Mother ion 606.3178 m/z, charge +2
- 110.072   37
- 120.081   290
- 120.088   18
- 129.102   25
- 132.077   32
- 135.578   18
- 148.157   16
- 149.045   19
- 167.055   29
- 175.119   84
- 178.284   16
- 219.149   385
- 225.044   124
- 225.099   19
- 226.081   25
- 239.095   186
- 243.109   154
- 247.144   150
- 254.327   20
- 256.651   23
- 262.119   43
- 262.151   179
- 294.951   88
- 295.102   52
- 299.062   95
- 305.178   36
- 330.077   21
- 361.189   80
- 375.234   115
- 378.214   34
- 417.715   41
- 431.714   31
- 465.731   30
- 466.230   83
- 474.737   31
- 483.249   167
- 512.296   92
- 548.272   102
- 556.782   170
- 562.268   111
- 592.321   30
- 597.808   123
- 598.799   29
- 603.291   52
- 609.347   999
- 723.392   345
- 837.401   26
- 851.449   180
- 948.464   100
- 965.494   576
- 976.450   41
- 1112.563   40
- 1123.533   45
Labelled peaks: 175.12 is y1; 262.15 is y2; 375.23 is y3; 512.30 is y4; 609.35 is y5; 305.18 is y5²⁺; 723.39 is y6; 851.45 is y7; 965.49 is y8; 483.25 is y8²⁺; 1112.56 is y9; 556.78 is y9²⁺; 247.14 is b2; 361.19 is b3; 603.29 is b5; 837.40 is b7; 592.32 is y5-NH3; 417.72 is y7-NH3²⁺; 948.46 is y8-NH3; 474.74 is y8-NH3²⁺; 548.27 is y9-NH3²⁺; 219.15 is a2; 597.81 is parent-NH3²⁺; 243.11 is internal NQ; 262.12 is internal FN; 110.07 is Imm-H; 120.08 is Imm-F
Best hit: VFNQNPHLSR
Posterior probability: 99%
Modifications: none
Calculated mass: 1210.6207 Da
Taxon: Homo sapiens
Residues whose order the peaks leave open: none

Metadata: Source organism: Homo sapiens. Peptides were generated by digestion with trypsin. Which fragmentation method? HCD.